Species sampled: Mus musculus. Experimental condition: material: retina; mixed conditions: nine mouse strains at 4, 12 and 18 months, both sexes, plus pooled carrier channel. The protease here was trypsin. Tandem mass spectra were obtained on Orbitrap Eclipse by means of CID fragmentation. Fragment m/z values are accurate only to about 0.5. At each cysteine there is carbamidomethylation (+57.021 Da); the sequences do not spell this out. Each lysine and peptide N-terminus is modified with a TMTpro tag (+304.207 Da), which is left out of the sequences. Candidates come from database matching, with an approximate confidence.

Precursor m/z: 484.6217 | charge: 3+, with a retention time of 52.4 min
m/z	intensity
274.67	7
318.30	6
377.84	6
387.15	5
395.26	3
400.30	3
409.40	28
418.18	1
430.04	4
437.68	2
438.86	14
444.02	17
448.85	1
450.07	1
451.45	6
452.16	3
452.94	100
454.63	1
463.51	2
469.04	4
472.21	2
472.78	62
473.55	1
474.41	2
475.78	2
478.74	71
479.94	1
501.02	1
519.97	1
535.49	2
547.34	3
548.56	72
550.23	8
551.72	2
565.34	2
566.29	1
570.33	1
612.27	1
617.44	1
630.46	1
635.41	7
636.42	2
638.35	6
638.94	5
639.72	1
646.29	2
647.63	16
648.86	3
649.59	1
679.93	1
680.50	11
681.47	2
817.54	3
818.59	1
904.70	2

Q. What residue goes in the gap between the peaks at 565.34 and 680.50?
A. Between the peaks lies a gap of 115.16, matching aspartate (D), for which the residue mass is 115.03.

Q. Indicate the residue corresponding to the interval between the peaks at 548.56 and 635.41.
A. The distance between the peaks is 86.85, which fits the residue mass of serine (S), 87.03.

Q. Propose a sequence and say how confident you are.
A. FIDHSPK (99%)

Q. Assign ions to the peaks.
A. y(3)²⁺ = 318.30, y(4)²⁺ = 387.15, b(4)²⁺ = 409.40, b(5)-H2O²⁺ = 444.02, y(1) = 451.45, b(5)²⁺ = 452.94, prec-H2O³⁺ = 478.74, y(2) = 548.56, b(2) = 565.34, y(3) = 635.41, y(3) M+1 = 636.42, b(3) = 680.50, b(3) M+1 = 681.47, b(4) = 817.54, b(4) M+1 = 818.59